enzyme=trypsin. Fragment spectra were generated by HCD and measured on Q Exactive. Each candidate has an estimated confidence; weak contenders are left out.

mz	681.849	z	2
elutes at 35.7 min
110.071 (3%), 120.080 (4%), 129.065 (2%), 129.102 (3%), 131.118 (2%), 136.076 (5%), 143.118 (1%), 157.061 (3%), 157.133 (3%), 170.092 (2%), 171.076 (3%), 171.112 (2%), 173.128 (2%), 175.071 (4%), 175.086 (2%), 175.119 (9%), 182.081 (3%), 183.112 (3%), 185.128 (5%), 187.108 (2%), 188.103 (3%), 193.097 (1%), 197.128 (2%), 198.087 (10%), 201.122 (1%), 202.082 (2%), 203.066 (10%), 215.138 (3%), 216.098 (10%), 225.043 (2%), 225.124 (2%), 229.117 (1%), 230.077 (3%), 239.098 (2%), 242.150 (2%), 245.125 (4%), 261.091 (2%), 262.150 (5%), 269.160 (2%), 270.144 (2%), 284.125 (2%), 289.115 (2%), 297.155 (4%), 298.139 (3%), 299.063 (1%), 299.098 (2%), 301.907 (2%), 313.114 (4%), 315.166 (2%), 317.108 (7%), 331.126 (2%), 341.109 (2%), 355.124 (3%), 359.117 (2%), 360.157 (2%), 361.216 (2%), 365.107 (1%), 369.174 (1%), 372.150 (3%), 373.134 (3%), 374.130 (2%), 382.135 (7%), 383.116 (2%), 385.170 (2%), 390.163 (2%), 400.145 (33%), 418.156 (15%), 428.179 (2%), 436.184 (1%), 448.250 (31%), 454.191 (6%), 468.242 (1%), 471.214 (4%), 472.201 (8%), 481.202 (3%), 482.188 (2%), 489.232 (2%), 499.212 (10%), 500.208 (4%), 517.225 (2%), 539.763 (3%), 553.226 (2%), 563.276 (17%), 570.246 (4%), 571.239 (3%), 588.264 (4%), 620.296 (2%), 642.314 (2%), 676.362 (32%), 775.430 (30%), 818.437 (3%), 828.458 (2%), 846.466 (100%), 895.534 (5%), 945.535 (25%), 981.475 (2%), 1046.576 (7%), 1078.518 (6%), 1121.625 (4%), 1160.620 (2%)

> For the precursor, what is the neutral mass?
It comes to 1361.683 Da, via (m/z − 1.00728) × 2.

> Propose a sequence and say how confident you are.
SDNTVAVLDSVSR, firm, 99%

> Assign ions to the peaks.
846.466 -> y8, 400.145 -> b4-H2O, 676.362 -> y6, 448.250 -> y4, 775.430 -> y7, 945.535 -> y9, 563.276 -> y5, 418.156 -> b4, 198.087 -> internal-NT-H2O, 216.098 -> internal-NT, 499.212 -> b5-H2O, 203.066 -> b2, 175.119 -> y1, 1046.576 -> y10, 317.108 -> b3, 262.150 -> y2, 570.246 -> b6-H2O, 245.125 -> y2-NH3, 297.155 -> internal-NTV-H2O, 175.071 -> a2, 588.264 -> b6, 313.114 -> internal-DNT-H2O, 571.239 -> b6-NH3, 230.077 -> internal-DN, 188.103 -> internal-NT-CO, 183.112 -> internal-TV-H2O, 173.128 -> internal-TV-CO, 202.082 -> internal-DN-CO, 315.166 -> internal-NTV, 299.098 -> b3-H2O, 517.225 -> b5, 187.108 -> internal-SV, 361.216 -> y3, 171.112 -> internal-VA, 828.458 -> y8-H2O, 289.115 -> a3, 331.126 -> internal-DNT, 1160.620 -> y11, 489.232 -> a5, 390.163 -> a4, 143.118 -> internal-VA-CO, 229.117 -> internal-LD, 201.122 -> internal-TV